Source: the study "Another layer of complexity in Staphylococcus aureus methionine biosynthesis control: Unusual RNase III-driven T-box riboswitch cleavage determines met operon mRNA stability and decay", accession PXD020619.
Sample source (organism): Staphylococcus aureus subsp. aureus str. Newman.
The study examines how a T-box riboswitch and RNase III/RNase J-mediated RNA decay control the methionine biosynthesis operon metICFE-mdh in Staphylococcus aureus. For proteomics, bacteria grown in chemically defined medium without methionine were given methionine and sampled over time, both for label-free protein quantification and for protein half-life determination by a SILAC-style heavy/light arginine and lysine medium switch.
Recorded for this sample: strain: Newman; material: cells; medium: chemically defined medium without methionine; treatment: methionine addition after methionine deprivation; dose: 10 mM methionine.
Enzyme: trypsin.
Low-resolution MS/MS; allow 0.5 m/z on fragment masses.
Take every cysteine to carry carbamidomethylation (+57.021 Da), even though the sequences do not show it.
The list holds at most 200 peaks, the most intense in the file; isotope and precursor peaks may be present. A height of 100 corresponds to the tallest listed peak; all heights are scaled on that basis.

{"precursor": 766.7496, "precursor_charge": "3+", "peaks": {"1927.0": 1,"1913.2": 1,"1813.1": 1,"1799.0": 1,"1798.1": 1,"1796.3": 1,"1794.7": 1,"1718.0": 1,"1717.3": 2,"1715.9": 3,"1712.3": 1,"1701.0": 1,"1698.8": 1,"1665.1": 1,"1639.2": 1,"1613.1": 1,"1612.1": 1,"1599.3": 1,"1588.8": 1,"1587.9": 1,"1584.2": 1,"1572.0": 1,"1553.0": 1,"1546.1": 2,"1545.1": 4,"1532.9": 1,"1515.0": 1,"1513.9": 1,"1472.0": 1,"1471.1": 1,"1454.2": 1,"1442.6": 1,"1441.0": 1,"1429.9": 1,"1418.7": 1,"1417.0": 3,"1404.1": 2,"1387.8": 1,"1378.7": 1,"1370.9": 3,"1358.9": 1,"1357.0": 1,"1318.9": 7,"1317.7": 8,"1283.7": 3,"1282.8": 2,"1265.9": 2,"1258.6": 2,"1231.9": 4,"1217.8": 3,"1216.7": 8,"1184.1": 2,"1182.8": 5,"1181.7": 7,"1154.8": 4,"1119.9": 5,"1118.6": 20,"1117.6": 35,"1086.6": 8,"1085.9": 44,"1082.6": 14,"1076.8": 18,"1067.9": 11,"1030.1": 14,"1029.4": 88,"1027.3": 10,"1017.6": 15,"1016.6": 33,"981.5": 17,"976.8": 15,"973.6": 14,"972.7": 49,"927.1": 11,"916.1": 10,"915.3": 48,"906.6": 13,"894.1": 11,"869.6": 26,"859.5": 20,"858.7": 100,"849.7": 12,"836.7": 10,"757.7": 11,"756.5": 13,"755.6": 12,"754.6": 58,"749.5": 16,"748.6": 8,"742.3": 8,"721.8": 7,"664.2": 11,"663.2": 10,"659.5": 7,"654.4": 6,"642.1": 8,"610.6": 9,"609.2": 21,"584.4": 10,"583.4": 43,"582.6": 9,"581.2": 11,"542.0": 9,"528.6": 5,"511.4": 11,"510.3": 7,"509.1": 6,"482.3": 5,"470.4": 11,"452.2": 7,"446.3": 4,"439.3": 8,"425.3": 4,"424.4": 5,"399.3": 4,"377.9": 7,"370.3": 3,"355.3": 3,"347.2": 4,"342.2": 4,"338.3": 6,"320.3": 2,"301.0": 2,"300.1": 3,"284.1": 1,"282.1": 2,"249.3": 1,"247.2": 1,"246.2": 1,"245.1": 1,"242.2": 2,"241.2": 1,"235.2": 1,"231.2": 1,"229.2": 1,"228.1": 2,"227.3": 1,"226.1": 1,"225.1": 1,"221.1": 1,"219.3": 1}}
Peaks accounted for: 347.2 -> y3 +TVK; 446.3 -> y4 +V; 754.6 -> y7 +GNH; 377.9 -> y7 2+; 869.6 -> y8 +D; 1016.6 -> y9 +F; 1117.6 -> y10 +T; 1216.7 -> y11 +V; 609.2 -> y11 2+; 1317.7 -> y12 +T; 659.5 -> y12 2+; 511.4 -> y14 3+ +DV; 915.3 -> y17 2+ +IPS; 610.6 -> y17 3+; 972.7 -> y18 2+ +D; 1029.4 -> y19 2+ +I; 1085.9 -> y20 2+ +I; 242.2 -> b2 +KI; 355.3 -> b3 +I; 470.4 -> b4 +D; 1082.6 -> b10; 542.0 -> b10 2+; 1181.7 -> b11 +V; 1282.8 -> b12 +T; 642.1 -> b12 2+; 1429.9 -> b13 +F; 927.1 -> b17 2+; 976.8 -> b18 2+ +V; 1027.3 -> b19 2+ +T; 338.3 -> b3-NH3; 749.5 -> b7-H2O; 582.6 -> b11-H2O 2+; 1067.9 -> b20-H2O 2+; 583.4 -> y5 or b5; 849.7 -> b16-H2O 2+ or y16-H2O 2+; 858.7 -> y16 2+ or b16 2+; 1076.8 -> b20 2+ or y20-H2O 2+; 755.6 -> y7 isotope; 1017.6 -> y9 isotope; 1118.6 -> y10 isotope; 1182.8 -> b11 isotope; 1217.8 -> y11 isotope; 1318.9 -> y12 isotope
Proposed peptide: KIIDIPSDVTVTFDGNHVTVK
Confidence in the match: high, 99%
Mods: none
Formula: C103H168N26O33
Theoretical neutral mass: 2297.2267 Da
Share of listed intensity explained: 70%
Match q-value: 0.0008
Species: Staphylococcus aureus
Order not fixed by the main ion series: I5-S7, D8-V9, G15-H17, V20-K21